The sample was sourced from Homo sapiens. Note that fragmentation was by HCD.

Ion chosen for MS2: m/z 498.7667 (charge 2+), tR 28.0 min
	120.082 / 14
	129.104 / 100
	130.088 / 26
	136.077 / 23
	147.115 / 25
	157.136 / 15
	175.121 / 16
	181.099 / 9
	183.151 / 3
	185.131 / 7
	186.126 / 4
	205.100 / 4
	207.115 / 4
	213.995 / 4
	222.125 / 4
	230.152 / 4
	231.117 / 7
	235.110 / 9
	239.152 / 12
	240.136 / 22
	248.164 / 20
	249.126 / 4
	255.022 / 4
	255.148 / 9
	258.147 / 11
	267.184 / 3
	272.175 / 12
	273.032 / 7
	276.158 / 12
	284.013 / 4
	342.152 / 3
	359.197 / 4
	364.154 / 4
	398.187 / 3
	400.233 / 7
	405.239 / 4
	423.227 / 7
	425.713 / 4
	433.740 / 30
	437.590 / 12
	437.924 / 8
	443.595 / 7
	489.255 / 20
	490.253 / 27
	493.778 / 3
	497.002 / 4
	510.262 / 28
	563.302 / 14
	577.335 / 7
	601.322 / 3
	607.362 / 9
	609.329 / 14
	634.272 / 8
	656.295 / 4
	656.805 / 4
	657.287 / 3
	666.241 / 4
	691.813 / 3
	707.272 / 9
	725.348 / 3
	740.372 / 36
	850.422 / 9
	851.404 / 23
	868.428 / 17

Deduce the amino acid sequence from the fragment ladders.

With m/z 498.7667 and charge 2+, the precursor has a neutral mass of 995.519 Da.

y ladder, starting at 19.018 for water plus a proton, read from the C-terminus:
y1 147.115: +128.097 = K
y2 276.158: +129.043 = E
y3 423.227: +147.069 = F
y4 510.262: +87.035 = S
y5 609.329: +99.067 = V
y6 740.372: +131.043 = M
y7 868.428: +128.056 = Q
Subtracting the last y ion from MH+: 128.10 = K

The assignment is KQMVSFEK, and calculation gives its mass as 995.511 Da.

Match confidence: 0.99
Marked peaks:
y1-H2O 129.104
y6 740.372
y4 510.262
prec-NH3^2+ 490.253
y1-NH3 130.088
y1 147.115
y7-NH3 851.404
b2-NH3 240.136
y7 868.428
immonium F 120.082
y5 609.329
y2 276.158
b2-H2O 239.152
y2-H2O 258.147
b7 850.422
y3 423.227
b7^2+ 425.713
internal SFE 364.154